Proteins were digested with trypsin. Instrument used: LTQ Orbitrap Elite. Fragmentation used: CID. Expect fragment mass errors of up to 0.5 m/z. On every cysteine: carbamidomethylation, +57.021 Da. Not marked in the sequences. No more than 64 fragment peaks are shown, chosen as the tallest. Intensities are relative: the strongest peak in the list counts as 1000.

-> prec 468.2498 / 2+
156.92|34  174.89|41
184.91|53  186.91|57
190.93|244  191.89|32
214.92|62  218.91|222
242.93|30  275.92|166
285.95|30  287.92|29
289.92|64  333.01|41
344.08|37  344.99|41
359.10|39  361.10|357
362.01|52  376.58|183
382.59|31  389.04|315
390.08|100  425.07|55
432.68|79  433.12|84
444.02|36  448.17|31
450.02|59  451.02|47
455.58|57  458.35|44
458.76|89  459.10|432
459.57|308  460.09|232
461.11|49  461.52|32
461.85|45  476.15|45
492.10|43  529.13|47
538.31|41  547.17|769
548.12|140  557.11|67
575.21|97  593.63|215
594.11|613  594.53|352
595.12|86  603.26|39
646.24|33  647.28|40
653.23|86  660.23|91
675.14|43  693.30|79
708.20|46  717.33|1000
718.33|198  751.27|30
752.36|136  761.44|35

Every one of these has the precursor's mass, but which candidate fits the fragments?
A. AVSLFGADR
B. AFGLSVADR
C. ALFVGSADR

B - AFGLSVADR. Matches (b and y ions) = 7 for A, 16 for B and 11 for C.

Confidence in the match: near certain
Identified fragments:
- a2, 190.93
- b2, 218.91
- b3, 275.92
- y2, 289.92
- y3-NH3, 344.08
- y3, 361.10
- y3 iso1, 362.01
- b4, 389.04
- b4 iso1, 390.08
- y8(2+), 433.12
- a5, 448.17
- precursor-H2O(2+), 459.10
- y4, 460.09
- y4 iso1, 461.11
- b5, 476.15
- y5-H2O, 529.13
- y5, 547.17
- y5 iso1, 548.12
- b6-H2O, 557.11
- b6, 575.21
- b7, 646.24
- y6, 660.23
- y7, 717.33
- y7 iso1, 718.33